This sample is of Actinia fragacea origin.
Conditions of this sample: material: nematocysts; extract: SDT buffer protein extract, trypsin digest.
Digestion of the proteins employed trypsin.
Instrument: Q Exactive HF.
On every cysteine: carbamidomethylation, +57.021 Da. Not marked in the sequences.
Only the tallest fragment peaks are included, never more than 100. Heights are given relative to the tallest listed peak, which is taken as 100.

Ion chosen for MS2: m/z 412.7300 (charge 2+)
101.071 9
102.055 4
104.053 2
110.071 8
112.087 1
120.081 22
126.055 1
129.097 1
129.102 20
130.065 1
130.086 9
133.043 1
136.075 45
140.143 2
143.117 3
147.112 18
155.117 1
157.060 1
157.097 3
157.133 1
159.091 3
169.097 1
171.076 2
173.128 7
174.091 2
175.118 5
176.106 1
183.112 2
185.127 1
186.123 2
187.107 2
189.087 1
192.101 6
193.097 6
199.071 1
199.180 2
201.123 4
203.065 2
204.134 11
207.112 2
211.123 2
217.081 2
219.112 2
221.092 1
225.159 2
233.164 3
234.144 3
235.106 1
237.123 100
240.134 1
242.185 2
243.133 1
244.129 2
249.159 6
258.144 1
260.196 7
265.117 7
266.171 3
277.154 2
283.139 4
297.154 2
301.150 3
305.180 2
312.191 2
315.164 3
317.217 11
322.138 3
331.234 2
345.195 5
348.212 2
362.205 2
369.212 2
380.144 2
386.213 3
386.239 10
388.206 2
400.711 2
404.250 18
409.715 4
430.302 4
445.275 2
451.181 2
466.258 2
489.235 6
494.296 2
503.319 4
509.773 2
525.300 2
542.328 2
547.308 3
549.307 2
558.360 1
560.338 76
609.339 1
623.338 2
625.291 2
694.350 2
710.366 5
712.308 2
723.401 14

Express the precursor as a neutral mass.
823.445 Da, found by subtracting 1.00728 from the m/z and multiplying the difference by 2.

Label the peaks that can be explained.
147.11 → y1 +K
260.20 → y2 +L
317.22 → y3 +G
404.25 → y4 +S
503.32 → y5 +V
560.34 → y6 +G
723.40 → y7 +Y
362.21 → y7 2+
265.12 → b2 +TY
322.14 → b3 +G
129.10 → y1-H2O
130.09 → y1-NH3
242.19 → y2-H2O
386.24 → y4-H2O
542.33 → y6-H2O
237.12 → a2
157.10 → internal GV
169.10 → internal VS-H2O
187.11 → internal VS
193.10 → internal YG-CO
221.09 → internal YG
240.13 → internal SGL-H2O
244.13 → internal GVS
258.14 → internal SGL
301.15 → internal GVSG
136.08 → immonium Y

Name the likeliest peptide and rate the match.
TYGVSGLK
Reliability: 99%

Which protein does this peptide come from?
4-hydroxy-2-oxoglutarate aldolase, mitochondrial (LOC116307006, A0A6P8J0M2, Actinia tenebrosa), residues 313 to 320.